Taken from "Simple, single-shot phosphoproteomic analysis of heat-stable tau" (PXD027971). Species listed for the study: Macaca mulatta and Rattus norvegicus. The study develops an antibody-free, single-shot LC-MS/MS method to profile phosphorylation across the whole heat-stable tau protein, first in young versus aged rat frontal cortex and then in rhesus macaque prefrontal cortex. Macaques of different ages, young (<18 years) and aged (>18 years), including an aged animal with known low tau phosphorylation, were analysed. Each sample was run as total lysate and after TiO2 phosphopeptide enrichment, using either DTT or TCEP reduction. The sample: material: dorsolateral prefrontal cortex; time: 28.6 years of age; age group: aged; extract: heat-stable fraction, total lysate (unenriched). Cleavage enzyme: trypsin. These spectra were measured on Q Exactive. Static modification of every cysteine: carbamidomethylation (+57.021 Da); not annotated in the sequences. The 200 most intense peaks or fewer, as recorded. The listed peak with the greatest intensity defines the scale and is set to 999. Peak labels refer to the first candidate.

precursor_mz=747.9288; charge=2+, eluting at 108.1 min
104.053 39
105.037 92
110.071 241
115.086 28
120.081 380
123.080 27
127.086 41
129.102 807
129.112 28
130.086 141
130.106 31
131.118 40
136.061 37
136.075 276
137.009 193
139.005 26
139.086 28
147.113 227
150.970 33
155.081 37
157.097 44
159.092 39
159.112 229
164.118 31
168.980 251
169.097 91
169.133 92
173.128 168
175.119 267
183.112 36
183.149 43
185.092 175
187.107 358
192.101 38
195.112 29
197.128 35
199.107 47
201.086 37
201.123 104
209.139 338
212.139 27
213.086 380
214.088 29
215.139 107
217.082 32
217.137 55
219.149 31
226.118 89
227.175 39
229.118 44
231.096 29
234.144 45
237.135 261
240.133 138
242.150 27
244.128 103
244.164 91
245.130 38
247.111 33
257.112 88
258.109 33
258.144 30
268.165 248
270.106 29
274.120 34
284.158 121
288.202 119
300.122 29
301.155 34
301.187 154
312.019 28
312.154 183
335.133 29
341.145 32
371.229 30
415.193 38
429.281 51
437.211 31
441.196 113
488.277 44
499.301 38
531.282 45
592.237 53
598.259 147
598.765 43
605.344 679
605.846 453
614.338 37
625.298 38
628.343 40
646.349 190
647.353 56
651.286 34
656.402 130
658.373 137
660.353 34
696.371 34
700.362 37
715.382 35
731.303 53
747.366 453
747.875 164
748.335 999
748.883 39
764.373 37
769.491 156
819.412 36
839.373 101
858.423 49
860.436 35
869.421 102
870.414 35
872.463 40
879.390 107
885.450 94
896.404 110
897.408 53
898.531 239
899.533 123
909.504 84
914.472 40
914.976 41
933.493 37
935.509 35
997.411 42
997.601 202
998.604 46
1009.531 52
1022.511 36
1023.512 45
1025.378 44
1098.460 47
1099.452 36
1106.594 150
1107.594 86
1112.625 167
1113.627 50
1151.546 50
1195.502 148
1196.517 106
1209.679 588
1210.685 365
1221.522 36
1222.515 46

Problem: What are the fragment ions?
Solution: 129.102: y1-H2O, 130.086: y1-NH3, 130.106: y1-H2O isotope, 147.113: y1, 159.112: a2, 169.097: b2-H2O, 187.107: b2, 244.164: y2, 268.165: b3-H2O, 284.158: y3-NH3, 301.187: y3, 312.154: int(VPD), 429.281: y4, 441.196: int(PDVE), 499.301: y9++, 605.344: y11++, 605.846: y11++ isotope, 656.402: y6, 769.491: y7, 898.531: y8, 899.533: y8 isotope, 997.601: y9, 998.604: y9 isotope, 1112.625: y10, 1113.627: y10 isotope, 1209.679: y11, 1210.685: y11 isotope

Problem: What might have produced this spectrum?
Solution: VSVPDVELNLKGPK, 99%

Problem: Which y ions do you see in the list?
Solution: y1, y2, y3, y4, y6, y7, y8, y9, y10 and y11.

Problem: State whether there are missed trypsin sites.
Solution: The missed-cleavage count is 1, with no cut after K11.

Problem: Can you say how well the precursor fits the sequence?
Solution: theoretical_mz=747.9299; error=-1.5 ppm.